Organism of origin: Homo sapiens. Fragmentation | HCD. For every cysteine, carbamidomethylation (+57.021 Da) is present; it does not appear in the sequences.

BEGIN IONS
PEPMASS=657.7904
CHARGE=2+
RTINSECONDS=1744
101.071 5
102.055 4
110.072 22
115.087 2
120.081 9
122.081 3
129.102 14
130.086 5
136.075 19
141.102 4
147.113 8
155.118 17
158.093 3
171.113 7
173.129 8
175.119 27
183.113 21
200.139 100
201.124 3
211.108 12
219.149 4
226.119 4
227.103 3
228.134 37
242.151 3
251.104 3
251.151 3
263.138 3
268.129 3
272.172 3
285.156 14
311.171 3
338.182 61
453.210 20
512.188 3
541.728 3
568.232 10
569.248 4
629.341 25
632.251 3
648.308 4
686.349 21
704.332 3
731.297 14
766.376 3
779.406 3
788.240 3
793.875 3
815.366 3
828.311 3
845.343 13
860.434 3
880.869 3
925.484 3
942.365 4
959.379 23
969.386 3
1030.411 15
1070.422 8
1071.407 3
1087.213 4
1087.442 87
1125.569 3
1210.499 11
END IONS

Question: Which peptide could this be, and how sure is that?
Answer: NLGANNYDDYR
Certainty: 99%

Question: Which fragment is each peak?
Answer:
ion	m/z
y1	175.12
y2	338.18
y3	453.21
y4	568.23
y5	731.30
y6	845.34
y7	959.38
y8	1030.41
y9	1087.44
b2	228.13
b3	285.16
y1-NH3	158.09
y6-NH3	828.31
y7-NH3	942.37
y9-NH3	1070.42
b2-NH3	211.11
b3-NH3	268.13
a2	200.14
int(LG)	171.11
int(LGA)	242.15
Y immonium	136.08

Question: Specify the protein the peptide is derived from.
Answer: Vitronectin (VTN, P04004), residues 411 to 421.

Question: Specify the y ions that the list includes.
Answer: y1, y2, y3, y4, y5, y6, y7, y8 and y9.